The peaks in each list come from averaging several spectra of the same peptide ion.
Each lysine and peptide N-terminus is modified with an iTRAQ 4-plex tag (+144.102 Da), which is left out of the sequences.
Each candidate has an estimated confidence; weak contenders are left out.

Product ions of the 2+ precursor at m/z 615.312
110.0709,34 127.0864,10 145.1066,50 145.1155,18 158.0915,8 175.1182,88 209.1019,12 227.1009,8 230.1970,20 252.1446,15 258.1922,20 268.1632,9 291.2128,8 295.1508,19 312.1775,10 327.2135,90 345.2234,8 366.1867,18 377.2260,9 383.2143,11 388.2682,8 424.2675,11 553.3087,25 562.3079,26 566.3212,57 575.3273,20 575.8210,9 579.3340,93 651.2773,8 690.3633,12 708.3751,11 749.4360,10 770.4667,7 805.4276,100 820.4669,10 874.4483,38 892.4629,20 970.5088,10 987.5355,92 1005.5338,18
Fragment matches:
175.1182	y1 +R
312.1775	y2 +H
383.2143	y3 +A
579.3340	y5 +PV
708.3751	y6 +E
805.4276	y7 +P
258.1922	b1 +L
158.0915	y1-NH3
295.1508	y2-NH3
366.1867	y3-NH3
562.3079	y5-NH3
690.3633	y6-H2O
874.4483	y8-H3PO4
327.2135	b2-H3PO4
424.2675	b3-H3PO4
553.3087	b4-H3PO4
820.4669	b7-H3PO4
230.1970	a1
566.3212	p-H3PO4(2+)
209.1019	internal AH
227.1009	internal PE
268.1632	internal PVA
110.0709	H immonium
145.1066	tag ion
Best candidate: LS[+79.9663]PEPVAHR
How sure: 0.99
Also possible: none close
Formula: C48[13C]3H85N15[15N]O17P
Monoisotopic mass: 1228.6087 Da
Backbone bonds with an ion: 7 of 8
Protein match: Smad nuclear-interacting protein 1 (Snip1, Q8BIZ6)
Residues whose order the peaks leave open: P5-V6

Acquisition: The specimen is from Mus musculus. Fragmented using HCD.